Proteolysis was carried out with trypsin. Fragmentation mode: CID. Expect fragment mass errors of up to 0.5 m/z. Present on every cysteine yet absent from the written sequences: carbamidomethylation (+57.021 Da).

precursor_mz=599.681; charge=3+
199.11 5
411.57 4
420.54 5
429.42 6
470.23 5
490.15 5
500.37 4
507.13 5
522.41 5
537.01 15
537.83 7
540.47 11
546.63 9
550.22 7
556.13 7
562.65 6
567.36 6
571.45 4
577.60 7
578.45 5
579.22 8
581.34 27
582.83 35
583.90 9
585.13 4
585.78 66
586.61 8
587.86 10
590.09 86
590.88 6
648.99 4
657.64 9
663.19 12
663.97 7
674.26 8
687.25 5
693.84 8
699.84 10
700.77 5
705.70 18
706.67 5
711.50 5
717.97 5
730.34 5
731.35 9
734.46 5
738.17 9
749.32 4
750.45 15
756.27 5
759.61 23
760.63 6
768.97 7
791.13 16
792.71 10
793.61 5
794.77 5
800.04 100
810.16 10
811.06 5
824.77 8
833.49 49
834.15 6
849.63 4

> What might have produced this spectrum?
1. VVVLRPDLSLTKNTEL	99%

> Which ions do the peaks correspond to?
[(199.11, "b2"), (693.84, "y12^2+"), (750.45, "y13^2+"), (768.97, "b14^2+"), (791.13, "y14-18^2+"), (800.04, "y14^2+"), (833.49, "b15^2+"), (849.63, "y15^2+")]

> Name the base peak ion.
It is y14^2+ at m/z 800.04: the last 14 residues (VLRPDLSLTKNTEL), charge 2+.

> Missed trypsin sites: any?
missed=1; after K12.